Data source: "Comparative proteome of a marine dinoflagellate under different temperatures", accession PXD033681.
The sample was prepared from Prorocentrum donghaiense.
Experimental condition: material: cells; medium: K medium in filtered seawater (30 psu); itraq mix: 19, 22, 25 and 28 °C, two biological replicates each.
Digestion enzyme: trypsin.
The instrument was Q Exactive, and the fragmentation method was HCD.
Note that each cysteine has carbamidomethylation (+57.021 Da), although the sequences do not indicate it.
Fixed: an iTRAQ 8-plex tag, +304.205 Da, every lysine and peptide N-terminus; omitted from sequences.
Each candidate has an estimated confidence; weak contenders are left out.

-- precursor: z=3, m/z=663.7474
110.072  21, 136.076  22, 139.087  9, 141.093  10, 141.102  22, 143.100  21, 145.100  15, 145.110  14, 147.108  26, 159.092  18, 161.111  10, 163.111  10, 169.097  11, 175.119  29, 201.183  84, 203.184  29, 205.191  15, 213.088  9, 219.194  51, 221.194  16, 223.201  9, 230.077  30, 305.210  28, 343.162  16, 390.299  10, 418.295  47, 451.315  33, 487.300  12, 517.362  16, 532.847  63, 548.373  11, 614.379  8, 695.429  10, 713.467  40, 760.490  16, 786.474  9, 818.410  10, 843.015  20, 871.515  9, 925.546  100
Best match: LVKDPDLLALGAR (99%)
Modified residues: only the fixed ones; Calculated mass: 1988.2244 Da; Precursor mass error: -2.0 ppm; Intensity explained: 39%; Cleavages seen: 7 of 12; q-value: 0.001; Observed mass: 1988.220 Da
Identified fragments:
ion	m/z
y9	925.546
b4²⁺	532.847
b1	418.295
y7	713.467
y1	175.119
intact tag	305.210
b2	517.362
y5	487.300
a1	390.299
b7²⁺	695.429
y12²⁺	786.474